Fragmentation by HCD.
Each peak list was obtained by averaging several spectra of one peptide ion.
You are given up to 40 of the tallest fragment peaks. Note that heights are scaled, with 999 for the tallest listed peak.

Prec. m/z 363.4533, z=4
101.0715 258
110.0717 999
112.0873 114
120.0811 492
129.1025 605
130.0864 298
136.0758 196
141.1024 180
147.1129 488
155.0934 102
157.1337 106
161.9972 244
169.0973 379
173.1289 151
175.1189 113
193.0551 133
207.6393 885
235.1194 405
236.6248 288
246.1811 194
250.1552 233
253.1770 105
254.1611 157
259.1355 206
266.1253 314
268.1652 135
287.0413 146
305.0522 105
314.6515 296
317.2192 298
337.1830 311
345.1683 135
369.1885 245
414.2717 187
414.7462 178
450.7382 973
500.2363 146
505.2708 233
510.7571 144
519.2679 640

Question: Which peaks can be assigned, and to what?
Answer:
mz,ion
110.07,immonium H
450.74,b7++
207.64,y4++
519.27,b8++
129.10,y1-H2O
120.08,immonium F
147.11,y1
235.12,internal HP
169.10,internal PA
317.22,y3
130.09,y1-NH3
369.19,b3
246.18,y2
414.27,y4
141.10,internal PA-CO
254.16,b2
510.76,b8-NH3++
268.17,internal PAV
112.09,immonium R-NH3

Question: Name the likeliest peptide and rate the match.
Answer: RPDFLRDHPAVK - 99%